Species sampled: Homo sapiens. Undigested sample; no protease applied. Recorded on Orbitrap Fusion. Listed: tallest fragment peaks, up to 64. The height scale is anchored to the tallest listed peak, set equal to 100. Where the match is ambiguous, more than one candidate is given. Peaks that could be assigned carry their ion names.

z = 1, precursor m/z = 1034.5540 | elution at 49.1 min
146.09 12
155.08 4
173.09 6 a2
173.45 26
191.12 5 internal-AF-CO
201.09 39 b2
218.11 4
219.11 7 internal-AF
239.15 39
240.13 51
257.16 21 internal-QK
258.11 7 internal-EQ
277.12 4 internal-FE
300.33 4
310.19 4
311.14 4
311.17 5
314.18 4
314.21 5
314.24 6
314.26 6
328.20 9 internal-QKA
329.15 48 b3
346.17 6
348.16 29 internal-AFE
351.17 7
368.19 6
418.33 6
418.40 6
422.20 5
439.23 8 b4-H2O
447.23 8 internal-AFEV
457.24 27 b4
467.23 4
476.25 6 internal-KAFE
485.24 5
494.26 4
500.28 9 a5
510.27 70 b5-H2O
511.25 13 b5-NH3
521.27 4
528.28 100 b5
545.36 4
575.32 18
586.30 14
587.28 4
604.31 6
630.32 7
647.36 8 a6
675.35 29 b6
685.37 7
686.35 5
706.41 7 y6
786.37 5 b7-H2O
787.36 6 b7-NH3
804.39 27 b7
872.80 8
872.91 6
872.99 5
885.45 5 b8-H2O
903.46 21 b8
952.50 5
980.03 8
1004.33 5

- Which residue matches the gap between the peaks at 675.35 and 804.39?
  Gap of 129.04 observed, consistent with residue mass 129.04 for glutamate (E).

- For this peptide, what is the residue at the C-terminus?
  Leucine or isoleucine, written L/I.

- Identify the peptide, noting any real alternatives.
  AEQKAFEVI (99%)

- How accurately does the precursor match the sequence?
  By calculation the m/z is 1034.5517, which means an error of +2.2 ppm.

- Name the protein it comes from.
  Protein CBFA2T2 (CBFA2T2, O43439), residues 463 to 471.